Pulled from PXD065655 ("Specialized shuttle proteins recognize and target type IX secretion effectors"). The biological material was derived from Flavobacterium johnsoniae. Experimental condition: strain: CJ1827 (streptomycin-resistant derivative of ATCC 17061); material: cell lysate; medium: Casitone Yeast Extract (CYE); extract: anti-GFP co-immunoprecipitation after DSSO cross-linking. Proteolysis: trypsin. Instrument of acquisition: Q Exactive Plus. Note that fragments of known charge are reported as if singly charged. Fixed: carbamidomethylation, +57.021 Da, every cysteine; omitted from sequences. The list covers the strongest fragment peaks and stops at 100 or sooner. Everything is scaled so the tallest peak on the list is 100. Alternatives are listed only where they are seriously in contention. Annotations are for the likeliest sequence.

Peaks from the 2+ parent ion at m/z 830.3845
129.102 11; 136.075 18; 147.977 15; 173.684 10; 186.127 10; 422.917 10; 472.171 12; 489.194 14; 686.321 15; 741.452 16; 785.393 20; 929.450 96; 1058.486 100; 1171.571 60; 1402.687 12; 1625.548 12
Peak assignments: 136.075 (imm. Y); 472.171 (b5-NH3); 489.194 (b5); 686.321 (y5); 785.393 (y6); 929.450 (y8); 1058.486 (y9); 1171.571 (y10)
Peptide matches:
1) SGTNEIEGSVYNSFR, probability 0.90
Elemental formula: C70H106N20O27 | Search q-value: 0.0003 | Source protein: TonB-dependent transporter Oar-like beta-barrel domain-containing protein (Fjoh_3841, A5FD66) | Residues: 239-253 | Species: Flavobacterium johnsoniae | Residues whose order the peaks leave open: S1-E5, G8-S9, Y11-R15